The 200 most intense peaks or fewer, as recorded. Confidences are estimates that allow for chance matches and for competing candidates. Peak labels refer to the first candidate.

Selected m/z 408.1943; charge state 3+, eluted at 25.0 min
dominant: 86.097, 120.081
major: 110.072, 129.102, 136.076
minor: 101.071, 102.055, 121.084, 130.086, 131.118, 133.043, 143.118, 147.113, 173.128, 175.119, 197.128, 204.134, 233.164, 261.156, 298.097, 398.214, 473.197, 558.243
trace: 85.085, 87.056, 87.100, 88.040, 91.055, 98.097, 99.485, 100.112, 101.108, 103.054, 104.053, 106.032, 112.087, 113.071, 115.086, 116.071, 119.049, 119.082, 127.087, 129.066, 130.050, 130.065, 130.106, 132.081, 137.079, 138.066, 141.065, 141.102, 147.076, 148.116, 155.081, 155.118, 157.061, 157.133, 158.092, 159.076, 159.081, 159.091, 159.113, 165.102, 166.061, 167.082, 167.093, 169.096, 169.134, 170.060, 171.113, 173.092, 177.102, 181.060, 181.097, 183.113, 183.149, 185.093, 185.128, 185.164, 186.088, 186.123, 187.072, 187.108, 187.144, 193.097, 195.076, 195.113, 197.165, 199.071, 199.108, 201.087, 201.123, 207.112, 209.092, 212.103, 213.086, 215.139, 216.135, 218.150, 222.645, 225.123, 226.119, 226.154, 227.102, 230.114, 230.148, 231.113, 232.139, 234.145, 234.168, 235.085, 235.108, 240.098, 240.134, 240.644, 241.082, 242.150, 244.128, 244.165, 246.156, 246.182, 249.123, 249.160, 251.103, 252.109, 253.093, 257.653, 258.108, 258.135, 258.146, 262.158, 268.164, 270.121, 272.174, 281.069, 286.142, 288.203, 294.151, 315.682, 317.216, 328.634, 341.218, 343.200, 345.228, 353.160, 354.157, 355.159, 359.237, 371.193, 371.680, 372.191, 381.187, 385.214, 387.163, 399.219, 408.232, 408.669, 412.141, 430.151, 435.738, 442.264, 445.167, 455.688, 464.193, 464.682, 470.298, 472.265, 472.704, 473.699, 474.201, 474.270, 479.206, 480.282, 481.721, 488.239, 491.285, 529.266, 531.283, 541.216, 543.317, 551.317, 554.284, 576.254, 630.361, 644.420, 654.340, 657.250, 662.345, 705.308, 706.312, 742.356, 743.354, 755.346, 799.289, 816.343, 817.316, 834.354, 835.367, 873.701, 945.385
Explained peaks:
86.097,immonium L/I
87.056,immonium N
87.100,immonium L/I isotope
101.071,immonium Q
101.108,immonium K
102.055,immonium E
110.072,immonium H
120.081,immonium F
121.084,immonium F isotope
129.102,y_1-H2O
130.086,y_1-NH3
133.043,immonium C(cam)
147.113,y_1
148.116,y_1 isotope
230.114,int QE-CO
233.164,a_2
234.168,a_2 isotope
240.098,int QE-H2O
242.150,int LQ
244.128,y_2-NH3
252.109,int HN
258.108,int QE
261.156,b_2
262.158,b_2 isotope
298.097,int C(+57.02)H
353.160,y_5^2
371.193,int LQE
372.191,b_3-NH3
381.187,y_3-NH3
398.214,y_3
399.219,y_3 isotope
412.141,int C(+57.02)HN
445.167,int FC(+57.02)H
472.704,b_7-H2O^2
473.197,b_7-NH3^2
473.699,b_7-NH3^2 isotope
474.201,b_7-NH3^2 2nd isotope
541.216,y_4-NH3
558.243,y_4
705.308,y_5
706.312,y_5 isotope
816.343,y_6-H2O
817.316,y_6-NH3
834.354,y_6
945.385,b_7-NH3
Top hit: FLQEFC(+57.02)HNK
Estimated probability: 0.99
Not ruled out: n/a
Error: +0.8 ppm; Explained intensity: 61%; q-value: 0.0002; Taxon: Phaeodactylum tricornutum; Residues the ladder does not order: F1-L2, H7-N8

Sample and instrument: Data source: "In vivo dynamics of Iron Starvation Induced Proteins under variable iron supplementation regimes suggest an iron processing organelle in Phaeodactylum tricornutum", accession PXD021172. Organism(s): Phaeodactylum tricornutum. Sample details: material: cells. Cleavage enzyme: trypsin. Instrument for these spectra: Q Exactive Plus.